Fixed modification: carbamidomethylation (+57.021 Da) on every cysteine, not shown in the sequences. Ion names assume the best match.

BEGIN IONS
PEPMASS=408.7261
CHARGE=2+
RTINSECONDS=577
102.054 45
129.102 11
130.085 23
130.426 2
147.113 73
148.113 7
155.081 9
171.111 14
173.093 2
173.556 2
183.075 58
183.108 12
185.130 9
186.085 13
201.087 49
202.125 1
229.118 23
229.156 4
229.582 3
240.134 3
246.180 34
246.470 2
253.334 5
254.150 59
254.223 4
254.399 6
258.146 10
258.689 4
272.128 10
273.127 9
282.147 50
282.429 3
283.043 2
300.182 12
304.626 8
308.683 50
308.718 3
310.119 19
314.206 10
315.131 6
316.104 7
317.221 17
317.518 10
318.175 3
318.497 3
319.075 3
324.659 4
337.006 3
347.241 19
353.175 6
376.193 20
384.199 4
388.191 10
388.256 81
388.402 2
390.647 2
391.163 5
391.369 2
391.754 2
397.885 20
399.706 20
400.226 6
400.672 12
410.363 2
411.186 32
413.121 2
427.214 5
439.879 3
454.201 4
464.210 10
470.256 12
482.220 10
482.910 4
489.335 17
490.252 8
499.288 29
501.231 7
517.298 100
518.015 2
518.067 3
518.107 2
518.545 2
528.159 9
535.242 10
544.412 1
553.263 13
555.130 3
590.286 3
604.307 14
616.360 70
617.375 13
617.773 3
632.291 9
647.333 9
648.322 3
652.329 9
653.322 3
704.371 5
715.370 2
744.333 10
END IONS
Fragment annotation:
102.054,a1
129.102,y1-18
130.085,y1-17
147.113,y1
173.093,a2
183.075,b2-18
201.087,b2
229.118,int(VE)
229.156,y2-17
246.180,y2
282.147,b3-18
308.683,y6^2+
317.221,y3
388.256,y4
411.186,b4-18
482.220,b5-18
499.288,y5-18
517.298,y5
553.263,b6-18
616.360,y6
652.329,b7-18
Sequences that fit:
1. EAVEAAVK (0.99)
Theoretical neutral mass: 815.4389 Da; Precursor error: -1.5 ppm; Share of listed intensity explained: 57%; Bonds covered: 6 of 7; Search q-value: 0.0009; Protein match: Nicotinamide N-methyltransferase (NNMT, P40261); Location: 219-226; Protein's organism: Homo sapiens; Order not shown by the fragments: E1-A2

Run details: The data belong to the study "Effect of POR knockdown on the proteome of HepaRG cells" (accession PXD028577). Organism of origin: Homo sapiens. Proteins were cut into peptides with trypsin. The spectra were recorded on 6550 iFunnel Q-TOF LC/MS.